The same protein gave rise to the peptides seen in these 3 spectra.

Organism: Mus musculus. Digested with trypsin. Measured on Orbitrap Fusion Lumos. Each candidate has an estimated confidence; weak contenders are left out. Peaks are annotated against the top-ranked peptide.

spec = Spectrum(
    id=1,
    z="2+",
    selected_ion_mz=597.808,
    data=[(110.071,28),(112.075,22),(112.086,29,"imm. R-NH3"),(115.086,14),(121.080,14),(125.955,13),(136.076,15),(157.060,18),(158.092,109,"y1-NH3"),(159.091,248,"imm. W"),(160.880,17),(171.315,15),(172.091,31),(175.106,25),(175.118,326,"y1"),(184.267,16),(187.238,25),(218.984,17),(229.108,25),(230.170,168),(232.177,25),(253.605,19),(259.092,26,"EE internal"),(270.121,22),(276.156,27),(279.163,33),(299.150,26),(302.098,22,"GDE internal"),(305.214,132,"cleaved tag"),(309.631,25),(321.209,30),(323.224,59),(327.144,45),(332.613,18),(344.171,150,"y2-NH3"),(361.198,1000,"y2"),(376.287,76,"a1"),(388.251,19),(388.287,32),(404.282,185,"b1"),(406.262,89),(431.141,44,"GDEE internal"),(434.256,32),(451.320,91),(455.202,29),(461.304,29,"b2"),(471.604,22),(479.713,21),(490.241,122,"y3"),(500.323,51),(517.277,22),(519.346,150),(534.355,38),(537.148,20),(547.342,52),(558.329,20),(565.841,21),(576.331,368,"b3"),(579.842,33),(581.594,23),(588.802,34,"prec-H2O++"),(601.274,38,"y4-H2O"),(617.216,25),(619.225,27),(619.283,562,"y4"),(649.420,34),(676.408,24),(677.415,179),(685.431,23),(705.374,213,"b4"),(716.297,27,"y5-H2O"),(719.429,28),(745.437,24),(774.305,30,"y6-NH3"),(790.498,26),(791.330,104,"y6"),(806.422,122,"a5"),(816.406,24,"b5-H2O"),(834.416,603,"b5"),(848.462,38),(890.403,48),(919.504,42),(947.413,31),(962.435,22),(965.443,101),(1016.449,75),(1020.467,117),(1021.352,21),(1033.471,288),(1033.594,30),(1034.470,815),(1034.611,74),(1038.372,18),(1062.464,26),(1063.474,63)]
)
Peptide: (tmtpro)-VGDEEWR (99%)

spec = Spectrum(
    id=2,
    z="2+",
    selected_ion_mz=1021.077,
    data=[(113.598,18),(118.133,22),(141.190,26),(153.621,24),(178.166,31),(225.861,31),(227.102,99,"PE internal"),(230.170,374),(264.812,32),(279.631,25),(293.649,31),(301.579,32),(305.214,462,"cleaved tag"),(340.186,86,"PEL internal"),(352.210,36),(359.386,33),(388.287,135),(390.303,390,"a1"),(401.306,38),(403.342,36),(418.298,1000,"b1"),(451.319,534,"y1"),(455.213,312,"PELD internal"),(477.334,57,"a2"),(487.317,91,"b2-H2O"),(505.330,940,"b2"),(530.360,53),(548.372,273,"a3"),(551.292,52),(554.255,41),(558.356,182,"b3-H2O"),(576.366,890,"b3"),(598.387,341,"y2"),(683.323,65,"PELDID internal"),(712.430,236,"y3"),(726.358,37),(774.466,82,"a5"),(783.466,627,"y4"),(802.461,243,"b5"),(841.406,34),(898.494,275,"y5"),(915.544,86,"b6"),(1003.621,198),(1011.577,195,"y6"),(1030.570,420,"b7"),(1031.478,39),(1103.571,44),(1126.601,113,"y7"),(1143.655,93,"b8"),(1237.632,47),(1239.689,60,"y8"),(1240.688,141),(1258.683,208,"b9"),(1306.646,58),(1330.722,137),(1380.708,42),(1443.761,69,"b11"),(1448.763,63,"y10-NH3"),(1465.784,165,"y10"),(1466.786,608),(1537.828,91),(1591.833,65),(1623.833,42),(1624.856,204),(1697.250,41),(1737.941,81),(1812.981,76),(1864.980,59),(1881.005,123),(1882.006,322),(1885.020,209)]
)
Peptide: (tmtpro)-LSAPELDIDANFK(tmtpro) (99%)

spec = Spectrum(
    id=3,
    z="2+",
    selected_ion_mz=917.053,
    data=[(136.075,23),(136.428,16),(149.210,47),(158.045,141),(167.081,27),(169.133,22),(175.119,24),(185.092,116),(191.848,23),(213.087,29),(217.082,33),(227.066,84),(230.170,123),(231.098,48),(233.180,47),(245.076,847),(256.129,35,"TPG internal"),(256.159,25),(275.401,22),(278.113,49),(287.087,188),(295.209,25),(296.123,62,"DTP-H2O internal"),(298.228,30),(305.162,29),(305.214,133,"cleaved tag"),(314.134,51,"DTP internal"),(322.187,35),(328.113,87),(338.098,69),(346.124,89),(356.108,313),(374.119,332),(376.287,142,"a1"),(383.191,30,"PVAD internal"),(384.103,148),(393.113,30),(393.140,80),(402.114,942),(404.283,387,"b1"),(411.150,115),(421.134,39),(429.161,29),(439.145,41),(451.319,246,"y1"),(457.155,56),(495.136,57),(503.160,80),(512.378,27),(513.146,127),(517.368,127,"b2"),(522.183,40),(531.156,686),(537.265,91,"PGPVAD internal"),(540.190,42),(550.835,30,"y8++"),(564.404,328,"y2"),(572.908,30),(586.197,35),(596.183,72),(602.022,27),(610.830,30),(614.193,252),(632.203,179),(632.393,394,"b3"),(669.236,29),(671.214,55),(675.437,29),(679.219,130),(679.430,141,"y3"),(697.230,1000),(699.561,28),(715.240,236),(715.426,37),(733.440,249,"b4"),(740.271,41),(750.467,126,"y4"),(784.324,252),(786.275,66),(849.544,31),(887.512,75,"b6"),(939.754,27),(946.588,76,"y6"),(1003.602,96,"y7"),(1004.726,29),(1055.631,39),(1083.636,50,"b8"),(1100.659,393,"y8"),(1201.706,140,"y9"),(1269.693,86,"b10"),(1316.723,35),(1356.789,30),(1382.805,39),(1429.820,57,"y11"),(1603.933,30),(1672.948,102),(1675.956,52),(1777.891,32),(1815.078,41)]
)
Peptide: (tmtpro)-VLDTPGPVADLK(tmtpro) (99%)

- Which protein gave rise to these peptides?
  Titin (Ttn, A2ASS6).